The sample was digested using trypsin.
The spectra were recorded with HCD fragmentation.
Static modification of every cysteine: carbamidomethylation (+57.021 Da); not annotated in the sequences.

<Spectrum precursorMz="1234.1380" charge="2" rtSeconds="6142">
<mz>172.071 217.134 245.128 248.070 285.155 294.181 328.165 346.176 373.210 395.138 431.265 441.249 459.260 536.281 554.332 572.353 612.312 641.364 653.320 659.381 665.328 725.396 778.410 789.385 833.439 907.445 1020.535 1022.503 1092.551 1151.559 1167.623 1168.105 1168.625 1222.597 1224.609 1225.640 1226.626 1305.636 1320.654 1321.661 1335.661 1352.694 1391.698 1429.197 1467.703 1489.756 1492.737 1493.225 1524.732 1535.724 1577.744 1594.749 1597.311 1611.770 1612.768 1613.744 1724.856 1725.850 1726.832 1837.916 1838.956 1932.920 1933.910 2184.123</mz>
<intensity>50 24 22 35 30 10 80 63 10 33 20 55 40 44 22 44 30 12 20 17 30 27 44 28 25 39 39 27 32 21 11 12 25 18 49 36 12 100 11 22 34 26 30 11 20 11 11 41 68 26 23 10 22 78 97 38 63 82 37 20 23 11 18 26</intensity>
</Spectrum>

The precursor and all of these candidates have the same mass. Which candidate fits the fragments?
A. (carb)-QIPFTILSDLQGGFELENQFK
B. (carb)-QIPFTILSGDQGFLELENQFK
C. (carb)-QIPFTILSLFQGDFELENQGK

B: (carb)-QIPFTILSGDQGFLELENQFK.

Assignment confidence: very likely, 90%
Fragment assignments: 172.07 b1; 285.16 b2; 294.18 y2; 328.17 int(PFT-H2O); 346.18 int(PFT); 459.26 int(IPFT); 536.28 y4; 612.31 b5-H2O; 665.33 y5; 725.40 b6-H2O; 778.41 y6; 907.45 y7; 1020.54 y8; 1167.62 y9; 1224.61 y10; 1225.64 b11-H2O; 1226.63 b11-NH3; 1335.66 y11-NH3; 1352.69 y11; 1467.70 y12; 1524.73 y13; 1594.75 y14-NH3; 1611.77 y14; 1612.77 y14 iso1; 1724.86 y15; 1725.85 y15 iso1; 1837.92 y16